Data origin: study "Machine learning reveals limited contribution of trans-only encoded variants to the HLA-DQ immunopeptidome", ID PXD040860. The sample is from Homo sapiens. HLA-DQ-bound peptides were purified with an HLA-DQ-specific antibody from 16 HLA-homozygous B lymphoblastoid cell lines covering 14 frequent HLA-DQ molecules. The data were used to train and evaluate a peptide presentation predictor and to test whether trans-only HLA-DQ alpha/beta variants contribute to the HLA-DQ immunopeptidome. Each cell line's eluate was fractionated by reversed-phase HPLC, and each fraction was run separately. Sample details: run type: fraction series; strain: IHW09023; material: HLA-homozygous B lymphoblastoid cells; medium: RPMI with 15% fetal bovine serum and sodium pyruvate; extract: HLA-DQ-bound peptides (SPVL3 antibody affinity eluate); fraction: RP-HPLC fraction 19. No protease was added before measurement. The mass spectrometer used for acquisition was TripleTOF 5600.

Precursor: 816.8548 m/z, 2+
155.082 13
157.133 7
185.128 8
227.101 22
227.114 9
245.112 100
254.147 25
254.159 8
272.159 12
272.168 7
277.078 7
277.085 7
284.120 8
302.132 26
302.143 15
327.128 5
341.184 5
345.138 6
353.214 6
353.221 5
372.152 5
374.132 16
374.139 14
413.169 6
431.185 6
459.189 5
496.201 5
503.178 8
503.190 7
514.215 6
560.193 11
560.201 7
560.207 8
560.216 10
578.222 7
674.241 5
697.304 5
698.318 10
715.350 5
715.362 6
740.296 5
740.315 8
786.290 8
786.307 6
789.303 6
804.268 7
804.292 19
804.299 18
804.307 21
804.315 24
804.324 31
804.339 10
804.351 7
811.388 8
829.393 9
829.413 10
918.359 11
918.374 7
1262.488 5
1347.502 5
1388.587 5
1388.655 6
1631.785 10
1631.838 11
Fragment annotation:
- 155.082: internal-GP
- 157.133: a2+
- 185.128: b2+
- 227.101: y2-H2O+
- 245.112: y2+
- 254.147: b3-H2O+
- 272.159: b3+
- 277.085: internal-EM[+15.9949]
- 284.120: y3-H2O+
- 302.132: y3+
- 327.128: internal-SQE-H2O
- 345.138: internal-SQE
- 353.221: b4-H2O+
- 372.152: internal-QEN
- 374.139: internal-PEM[+15.9949]
- 413.169: y4-H2O+
- 431.185: y4+
- 459.189: internal-SQEN
- 503.178: internal-PEM[+15.9949]E
- 514.215: y5-CH4SO+
- 560.201: y5-H2O+
- 578.222: y5+
- 698.318: b7-NH3+
- 715.362: b7+
- 740.315: y7-CH4SO+
- 786.290: y7-H2O+
- 804.307: y7+
- 811.388: b8-H2O+
- 829.413: b8+
- 918.359: y8+
- 1262.488: y11+
- 1388.587: b13+
Sequences that fit:
- ALSVSQENPEM[+15.9949]EGPE	99%
Modified residues: oxidation on M11
Molecular formula: C66H105N17O29S
Mass error: -2.1 ppm
Matched intensity: 56%
Bonds covered: 9 of 14
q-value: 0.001
Source protein: Golgi membrane protein 1 (GOLM1, Q8NBJ4)
Position in protein: 305-319
Taxon: Homo sapiens